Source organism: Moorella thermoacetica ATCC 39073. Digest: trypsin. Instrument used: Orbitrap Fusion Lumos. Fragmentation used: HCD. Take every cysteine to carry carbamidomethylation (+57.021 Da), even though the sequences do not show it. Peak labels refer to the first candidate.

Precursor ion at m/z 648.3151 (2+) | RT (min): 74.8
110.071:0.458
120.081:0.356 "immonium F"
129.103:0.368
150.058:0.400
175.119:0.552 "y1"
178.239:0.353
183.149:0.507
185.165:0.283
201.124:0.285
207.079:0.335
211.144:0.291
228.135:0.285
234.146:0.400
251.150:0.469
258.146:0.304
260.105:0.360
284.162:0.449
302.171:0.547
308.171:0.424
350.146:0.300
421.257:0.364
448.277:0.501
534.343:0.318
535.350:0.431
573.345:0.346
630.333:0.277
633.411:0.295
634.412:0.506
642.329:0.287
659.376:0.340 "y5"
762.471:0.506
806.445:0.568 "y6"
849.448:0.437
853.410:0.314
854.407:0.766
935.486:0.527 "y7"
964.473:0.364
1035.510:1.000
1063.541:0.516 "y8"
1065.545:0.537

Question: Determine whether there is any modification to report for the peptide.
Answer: Negative.

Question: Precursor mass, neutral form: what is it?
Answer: First m/z − 1.00728, then × 2: 1294.616 Da.

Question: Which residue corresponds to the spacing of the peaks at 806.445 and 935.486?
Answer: A residue mass of 129.043, that of glutamate (E), matches the observed gap of 129.041.

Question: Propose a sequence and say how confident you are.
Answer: MTQEFLEELR (90%)

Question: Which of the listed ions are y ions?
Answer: y1, y5, y6, y7 and y8.

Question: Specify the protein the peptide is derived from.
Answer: TIGR02677 family protein (Moth_0488, Q2RL71), residues 171 to 180; number of other genes with the same peptide: 3.